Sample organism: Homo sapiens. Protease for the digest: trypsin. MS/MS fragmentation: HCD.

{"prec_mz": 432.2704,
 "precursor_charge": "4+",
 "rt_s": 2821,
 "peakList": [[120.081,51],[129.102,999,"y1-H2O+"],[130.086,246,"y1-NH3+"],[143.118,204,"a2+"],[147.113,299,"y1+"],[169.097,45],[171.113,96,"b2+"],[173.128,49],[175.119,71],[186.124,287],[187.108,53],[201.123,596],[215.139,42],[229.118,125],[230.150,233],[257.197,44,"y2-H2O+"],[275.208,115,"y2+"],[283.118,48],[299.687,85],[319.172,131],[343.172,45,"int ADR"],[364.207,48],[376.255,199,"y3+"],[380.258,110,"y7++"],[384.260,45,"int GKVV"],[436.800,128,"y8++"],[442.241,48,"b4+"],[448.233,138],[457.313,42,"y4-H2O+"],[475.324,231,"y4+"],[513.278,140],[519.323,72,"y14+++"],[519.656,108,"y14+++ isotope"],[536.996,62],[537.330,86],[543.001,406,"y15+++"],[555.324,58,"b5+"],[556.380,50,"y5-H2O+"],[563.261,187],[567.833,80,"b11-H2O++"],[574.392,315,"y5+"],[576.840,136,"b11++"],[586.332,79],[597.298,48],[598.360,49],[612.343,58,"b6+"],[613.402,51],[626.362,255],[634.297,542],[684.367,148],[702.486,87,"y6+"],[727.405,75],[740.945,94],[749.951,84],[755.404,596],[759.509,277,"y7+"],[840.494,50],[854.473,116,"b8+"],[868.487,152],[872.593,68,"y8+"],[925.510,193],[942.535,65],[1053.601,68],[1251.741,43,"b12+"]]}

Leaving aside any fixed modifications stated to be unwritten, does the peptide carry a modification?
Negative.

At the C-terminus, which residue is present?
Lysine (K).

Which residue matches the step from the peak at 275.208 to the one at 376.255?
Subtraction gives 101.047, which matches the residue mass of threonine (T) (101.048).

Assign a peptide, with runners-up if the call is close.
VADRLGLELGKVVTKK
Confidence in the match: confident, 99%
Other contenders: nothing close

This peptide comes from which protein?
Ribose-phosphate pyrophosphokinase 2 (PRPS2, P11908), residues 19 to 34.